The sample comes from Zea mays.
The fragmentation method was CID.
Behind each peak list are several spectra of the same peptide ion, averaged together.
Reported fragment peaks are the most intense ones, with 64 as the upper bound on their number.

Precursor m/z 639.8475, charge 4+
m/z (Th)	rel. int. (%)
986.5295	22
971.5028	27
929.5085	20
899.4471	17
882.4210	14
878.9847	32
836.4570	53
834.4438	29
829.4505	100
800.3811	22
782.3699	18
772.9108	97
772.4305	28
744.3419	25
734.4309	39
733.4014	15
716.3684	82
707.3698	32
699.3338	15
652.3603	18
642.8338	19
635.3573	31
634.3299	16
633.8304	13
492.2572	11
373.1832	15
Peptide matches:
1) GQLSAQNTVILFEALHTVAAHAHK | 99%
Mods: none | Chemical formula: C114H182N34O33 | Calculated monoisotopic mass: 2555.3609 Da | Share of listed intensity explained: 74% | Cleavages seen: 12 of 23 | Order not shown by the fragments: G1-Q6, E13-L15, H21-K24
Peak annotations:
492.2572 y4
633.8304 y12-H2O 2+
634.3299 y6
642.8338 y12 2+
699.3338 b7
707.3698 y13-H2O 2+
716.3684 y13 2+
733.4014 y7
772.9108 y14 2+
782.3699 b8-H2O
800.3811 b8
829.4505 y15 2+
834.4438 y8
878.9847 y16 2+
882.4210 b9-NH3
899.4471 b9
929.5085 y17 2+
971.5028 y9
986.5295 y18 2+